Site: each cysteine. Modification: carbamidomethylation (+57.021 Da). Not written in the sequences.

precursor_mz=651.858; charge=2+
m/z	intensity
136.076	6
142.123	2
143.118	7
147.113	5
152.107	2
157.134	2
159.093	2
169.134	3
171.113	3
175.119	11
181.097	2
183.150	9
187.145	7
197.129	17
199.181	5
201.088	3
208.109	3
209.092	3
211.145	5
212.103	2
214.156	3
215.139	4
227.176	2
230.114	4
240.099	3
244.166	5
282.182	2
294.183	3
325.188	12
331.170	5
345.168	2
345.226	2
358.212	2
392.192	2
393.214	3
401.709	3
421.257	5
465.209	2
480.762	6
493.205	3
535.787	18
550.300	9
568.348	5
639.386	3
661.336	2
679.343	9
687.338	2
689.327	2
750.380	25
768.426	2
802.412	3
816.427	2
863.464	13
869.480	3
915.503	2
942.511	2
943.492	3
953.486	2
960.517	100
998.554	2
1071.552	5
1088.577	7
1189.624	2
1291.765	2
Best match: LTQPIAEEFVR
Confidence in the match: confident
PTMs: none
Backbone bonds with an ion: 9 of 10
Observed mass: 1301.701 Da
Identified fragments: 175.119 (y_1), 183.150 (internal-PI-CO), 187.145 (a_2), 197.129 (b_2-H2O), 201.088 (internal-AE), 211.145 (internal-PI), 212.103 (internal-TQ-H2O), 215.139 (b_2), 230.114 (internal-TQ), 282.182 (internal-PIA), 325.188 (b_3-H2O), 331.170 (y_5-H2O^2), 421.257 (y_3), 480.762 (y_8^2), 535.787 (y_9-H2O^2), 550.300 (y_4), 661.336 (y_5-H2O), 679.343 (y_5), 687.338 (internal-PIAEEF), 750.380 (y_6), 863.464 (y_7), 942.511 (y_8-H2O), 943.492 (y_8-NH3), 960.517 (y_8), 1071.552 (y_9-NH3), 1088.577 (y_9), 1189.624 (y_10)
Probable co-eluting peptide: VAPEEHPVLLTEAPLNPK, 3+, precursor 652.03. Ions: 147.113 (y_1), 171.113 (b_2), 244.166 (y_2), 358.212 (y_3), 568.348 (y_5), 639.386 (y_6), 768.426 (y_7), 869.480 (y_8), 1291.765 (y_12)

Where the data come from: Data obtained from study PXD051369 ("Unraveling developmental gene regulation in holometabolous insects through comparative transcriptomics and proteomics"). Material from Bombyx mori was analysed. Conditions of this sample: material: whole animal; time: pupa, day 3 post-pupation; stage: pupa. The proteins were cleaved with trypsin. Fragmentation by HCD; spectra measured on Orbitrap Exploris 480.